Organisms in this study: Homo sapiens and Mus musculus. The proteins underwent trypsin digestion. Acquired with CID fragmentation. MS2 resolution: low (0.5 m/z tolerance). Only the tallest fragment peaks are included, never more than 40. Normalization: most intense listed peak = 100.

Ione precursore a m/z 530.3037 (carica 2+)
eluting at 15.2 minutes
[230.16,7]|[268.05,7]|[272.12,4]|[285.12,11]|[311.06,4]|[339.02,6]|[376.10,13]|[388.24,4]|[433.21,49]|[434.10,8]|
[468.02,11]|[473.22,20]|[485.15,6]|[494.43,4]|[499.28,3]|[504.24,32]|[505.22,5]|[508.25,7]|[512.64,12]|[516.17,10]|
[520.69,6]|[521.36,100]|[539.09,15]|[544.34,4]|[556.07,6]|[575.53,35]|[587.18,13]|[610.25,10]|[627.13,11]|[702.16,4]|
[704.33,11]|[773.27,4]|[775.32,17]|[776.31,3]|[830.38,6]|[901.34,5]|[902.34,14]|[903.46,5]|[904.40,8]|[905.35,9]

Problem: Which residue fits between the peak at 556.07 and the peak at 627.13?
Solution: Observed difference: 71.06. Matching residue: alanine (A). Residue mass: 71.04.

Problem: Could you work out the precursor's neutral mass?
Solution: 1058.593 Da; that is (m/z − 1.00728) times 2.

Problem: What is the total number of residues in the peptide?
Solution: Its length is 9 residues.

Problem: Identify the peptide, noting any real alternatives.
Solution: QGVAEAAGK[TMT6plex], 0.99

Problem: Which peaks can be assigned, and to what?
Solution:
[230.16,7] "?"|[268.05,7] "b3-NH3"|[272.12,4] "?"|[285.12,11] "b3"|[311.06,4] "?"|[339.02,6] "b4-NH3"|[376.10,13] "y1"|[388.24,4] "y6++"|[433.21,49] "y2"|[434.10,8] "y2 13C"|
[468.02,11] "b5-NH3"|[473.22,20] "?"|[485.15,6] "b5"|[494.43,4] "?"|[499.28,3] "?"|[504.24,32] "y3"|[505.22,5] "y3 13C"|[508.25,7] "?"|[512.64,12] "?"|[516.17,10] "?"|
[520.69,6] "?"|[521.36,100] "parent-H2O++"|[539.09,15] "b6-NH3"|[544.34,4] "?"|[556.07,6] "b6"|[575.53,35] "y4"|[587.18,13] "?"|[610.25,10] "b7-NH3"|[627.13,11] "b7"|[702.16,4] "?"|
[704.33,11] "y5"|[773.27,4] "?"|[775.32,17] "y6"|[776.31,3] "y6 13C"|[830.38,6] "?"|[901.34,5] "?"|[902.34,14] "?"|[903.46,5] "?"|[904.40,8] "?"|[905.35,9] "?"

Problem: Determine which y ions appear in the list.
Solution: y1, y2, y3, y4, y5 and y6.

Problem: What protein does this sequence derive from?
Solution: Alpha-synuclein (SNCA, P37840, Homo sapiens), residues 24 to 32; the same sequence is also encoded elsewhere (other genes: 1).

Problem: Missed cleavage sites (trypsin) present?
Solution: It has none.